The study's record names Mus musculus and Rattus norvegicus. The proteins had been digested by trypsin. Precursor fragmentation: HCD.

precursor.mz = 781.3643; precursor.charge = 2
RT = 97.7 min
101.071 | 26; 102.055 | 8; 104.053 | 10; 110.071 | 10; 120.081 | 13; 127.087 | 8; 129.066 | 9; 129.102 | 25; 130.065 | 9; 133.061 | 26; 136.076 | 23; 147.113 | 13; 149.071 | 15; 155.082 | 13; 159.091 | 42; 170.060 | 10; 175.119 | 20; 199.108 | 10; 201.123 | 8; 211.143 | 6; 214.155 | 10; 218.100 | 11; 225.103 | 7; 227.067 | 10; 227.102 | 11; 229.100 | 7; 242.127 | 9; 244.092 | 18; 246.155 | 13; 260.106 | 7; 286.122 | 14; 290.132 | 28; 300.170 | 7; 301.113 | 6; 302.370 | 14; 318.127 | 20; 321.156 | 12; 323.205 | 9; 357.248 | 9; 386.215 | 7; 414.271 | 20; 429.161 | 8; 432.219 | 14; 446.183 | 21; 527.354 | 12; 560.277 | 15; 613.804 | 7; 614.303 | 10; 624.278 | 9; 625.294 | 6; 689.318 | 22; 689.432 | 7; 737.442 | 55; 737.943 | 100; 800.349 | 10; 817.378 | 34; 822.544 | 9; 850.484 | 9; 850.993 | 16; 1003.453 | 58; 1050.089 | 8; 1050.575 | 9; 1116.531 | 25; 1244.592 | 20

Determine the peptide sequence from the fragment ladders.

Precursor: m/z 781.3643; charge: 2+; neutral mass: 1560.714 Da.

The y series goes from the C-terminus, and its starting value is water plus a proton (19.018):
y1 175.119: +156.101 = R
y2 246.155: +71.036 = A
y? 432.219: +186.064 = a mass that would fit W, or A + D, or E + G
y? 560.277: +128.058 = Q
y? 689.318: +129.041 = E
y? 817.378: +128.060 = Q
y? 1003.453: +186.075 = W
y? 1116.531: +113.078 = L/I
y? 1244.592: +128.061 = Q
Mass difference, last y ion to MH+: 317.13 = a mass that would fit M + W

b series, N-terminal residue first, counted from a proton (1.007):
b2 318.127: +317.120 = a mass that would fit M + W
b3 446.183: +128.056 = Q

Putting the steps together: {317.120}QLWQEQ{186.064}AR. This is not a full sequence. Each L may be isoleucine.

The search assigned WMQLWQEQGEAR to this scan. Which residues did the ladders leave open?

317.120: WM, 317.120 by calculation
186.064: GE, 186.064 by calculation
Its calculated mass is 1560.714 Da, and the precursor gives 1560.714.

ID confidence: almost certain, 99%
Interpreted peaks:
m/z 175.119: y1
m/z 246.155: y2
m/z 432.219: y4
m/z 560.277: y5
m/z 689.318: y6
m/z 817.378: y7
m/z 1003.453: y8
m/z 1116.531: y9
m/z 1244.592: y10
m/z 318.127: b2
m/z 446.183: b3
m/z 800.349: y7-NH3
m/z 613.804: y10-H2O 2+
m/z 429.161: b3-NH3
m/z 290.132: a2
m/z 101.071: imm. Q
m/z 102.055: imm. E
m/z 104.053: imm. M
m/z 159.091: imm. W
m/z 614.303: y10-H2O 2+ isotope
Likely co-fragmented peptide: DQGPMLPEPPKNQSPVVLGPIK (3+), giving y1 147.113, b2 244.092, b3 301.113, y3 357.248, y4 414.271, y5 527.354, y8 822.544